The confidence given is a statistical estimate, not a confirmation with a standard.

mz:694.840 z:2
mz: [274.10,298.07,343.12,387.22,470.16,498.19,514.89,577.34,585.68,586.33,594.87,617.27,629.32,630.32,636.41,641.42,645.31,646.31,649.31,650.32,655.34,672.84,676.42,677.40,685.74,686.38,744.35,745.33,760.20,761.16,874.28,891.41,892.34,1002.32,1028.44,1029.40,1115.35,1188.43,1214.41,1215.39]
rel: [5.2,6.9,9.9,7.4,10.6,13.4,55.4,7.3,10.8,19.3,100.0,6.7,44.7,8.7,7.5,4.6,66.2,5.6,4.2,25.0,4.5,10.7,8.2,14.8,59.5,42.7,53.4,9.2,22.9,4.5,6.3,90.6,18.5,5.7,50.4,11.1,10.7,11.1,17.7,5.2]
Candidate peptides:
  VTC[Carbamidomethyl]HFDNQLVR	99%
PTMs: carbamidomethylation on C3
Elemental formula: C59H93N19O18S
Calculated mass: 1387.6667 Da
Matched intensity: 82%
Cleavages seen: 9 of 10
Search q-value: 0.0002
Order not fixed by the main ion series: V1-T2
Fragment ions:
594.87: y9++
891.41: y7
645.31: y10++ or b5
685.74: precursor-H2O++
514.89: y8++
744.35: y6
1028.44: y8
629.32: y5
760.20: b6
892.34: y7 M+1
1214.41: b10
498.19: b4 or y4-NH3
1188.43: y9
1029.40: y8 M+1
585.68: y9-H2O++
1115.35: b9
470.16: a4
343.12: b3-H2O
745.33: y6 M+1
630.32: y5 M+1
636.41: y10-H2O++
387.22: y3
617.27: a5
874.28: b7
1002.32: b8
1215.39: b10 M+1
274.10: y2
761.16: b6 M+1

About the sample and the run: The spectra come from Orbitrap Fusion ETD, and fragmentation was by CID. Fragment masses are of low resolution, good to about 0.5 m/z. No biological sample was used; the peptides were synthesised.